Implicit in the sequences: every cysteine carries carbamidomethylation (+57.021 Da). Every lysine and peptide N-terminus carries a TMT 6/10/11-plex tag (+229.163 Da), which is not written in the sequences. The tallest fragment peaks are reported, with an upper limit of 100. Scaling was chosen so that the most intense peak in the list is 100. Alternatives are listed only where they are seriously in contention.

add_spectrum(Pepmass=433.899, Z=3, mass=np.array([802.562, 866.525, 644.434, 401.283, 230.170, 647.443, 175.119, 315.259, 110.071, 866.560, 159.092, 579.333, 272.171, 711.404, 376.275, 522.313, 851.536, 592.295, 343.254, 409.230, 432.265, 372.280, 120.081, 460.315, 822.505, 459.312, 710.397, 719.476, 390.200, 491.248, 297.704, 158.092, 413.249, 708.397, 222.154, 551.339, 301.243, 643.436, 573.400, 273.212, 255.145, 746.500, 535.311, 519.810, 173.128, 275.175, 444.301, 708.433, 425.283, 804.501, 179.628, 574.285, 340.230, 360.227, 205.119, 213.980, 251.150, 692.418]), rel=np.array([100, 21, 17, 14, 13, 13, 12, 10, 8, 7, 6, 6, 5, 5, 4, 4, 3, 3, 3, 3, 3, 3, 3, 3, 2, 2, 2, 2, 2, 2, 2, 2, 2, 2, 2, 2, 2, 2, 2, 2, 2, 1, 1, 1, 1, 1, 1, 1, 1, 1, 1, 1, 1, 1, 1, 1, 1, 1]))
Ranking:
1. CTTWLHPR [almost certain]
Modifications: only the fixed ones
Molecular formula: C55[13C]4H91N16[15N]O14S
Calculated mass: 1298.6757 Da
Matched intensity: 21%
Bonds covered: 7 of 7
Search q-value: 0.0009
Protein: Pleckstrin homology domain-containing family A member 7 (PLEKHA7, Q6IQ23)
Position in protein: 34-41
Taxon: Homo sapiens
Residues the ladder does not order: none
Identified fragments: 230.17 whole tag | 175.12 y1 | 110.07 Imm-H | 159.09 Imm-W | 272.17 y2 | 522.31 y4 | 592.30 b3 | 409.23 y3 | 390.20 b1 | 491.25 b2 | 158.09 y1-17 | 708.40 y5 | 255.15 y2-17 | 574.29 b3-18 | 205.12 y3^2

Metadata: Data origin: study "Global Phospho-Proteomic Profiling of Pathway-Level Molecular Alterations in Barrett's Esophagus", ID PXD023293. The sample was obtained from Homo sapiens. Digested with trypsin. Analysis was carried out on Q Exactive HF-X. Note that fragments of known charge are reported as if singly charged.